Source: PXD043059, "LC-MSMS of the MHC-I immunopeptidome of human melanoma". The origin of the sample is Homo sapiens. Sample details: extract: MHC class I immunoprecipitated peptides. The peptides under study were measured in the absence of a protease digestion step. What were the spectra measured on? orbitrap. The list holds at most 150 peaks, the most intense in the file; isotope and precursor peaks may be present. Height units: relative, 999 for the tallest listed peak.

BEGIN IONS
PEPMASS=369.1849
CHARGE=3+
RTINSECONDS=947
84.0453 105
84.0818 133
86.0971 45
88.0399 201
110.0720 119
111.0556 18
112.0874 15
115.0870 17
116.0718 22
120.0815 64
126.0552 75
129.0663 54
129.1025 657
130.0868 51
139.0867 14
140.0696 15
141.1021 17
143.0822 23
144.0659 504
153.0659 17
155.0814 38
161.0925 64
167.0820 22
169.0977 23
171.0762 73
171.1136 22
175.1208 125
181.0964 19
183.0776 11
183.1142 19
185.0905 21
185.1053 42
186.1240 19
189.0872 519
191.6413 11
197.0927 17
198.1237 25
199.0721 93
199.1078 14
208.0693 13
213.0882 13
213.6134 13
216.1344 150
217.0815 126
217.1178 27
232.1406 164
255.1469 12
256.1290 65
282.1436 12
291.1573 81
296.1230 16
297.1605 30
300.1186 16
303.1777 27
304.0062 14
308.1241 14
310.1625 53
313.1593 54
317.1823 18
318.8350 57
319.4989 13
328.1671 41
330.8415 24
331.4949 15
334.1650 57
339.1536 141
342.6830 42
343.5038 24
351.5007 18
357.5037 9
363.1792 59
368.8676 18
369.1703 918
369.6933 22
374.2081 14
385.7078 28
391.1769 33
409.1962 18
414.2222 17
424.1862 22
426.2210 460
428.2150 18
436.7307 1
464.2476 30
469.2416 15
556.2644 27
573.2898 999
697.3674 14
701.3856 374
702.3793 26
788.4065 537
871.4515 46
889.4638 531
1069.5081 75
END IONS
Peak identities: 175.12 = y1 +R, 232.14 = y2 +G, 185.11 = y3^2+ +H, 426.22 = y4 +G, 213.61 = y4^2+, 573.29 = y5 +F, 701.39 = y6 +K, 788.41 = y7 +S, 889.46 = y8 +T, 297.16 = y8^3+, 330.84 = y9^3+ +T, 217.08 = b2 +DT, 409.20 = y4-17, 556.26 = y5-17, 342.68 = y6-17^2+, 385.71 = y7-18^2+, 871.45 = y8-18, 199.07 = b2-18, 300.12 = b3-18, 88.04 = a1, 189.09 = a2, 363.18 = parent-18^3+, 198.12 = int. SK-18, 216.13 = int. SK, 317.18 = int. TSK, 464.25 = int. TSKF, 84.08 = imm. K-17, 110.07 = imm. H, 112.09 = imm. R-17, 120.08 = imm. F
Best candidate: DTTSKFGHGR (confidence 99%)
Molecular formula: C46H72N16O16
Error: +1.5 ppm
Cleavages seen: 9 of 9
Residues the ladder does not order: none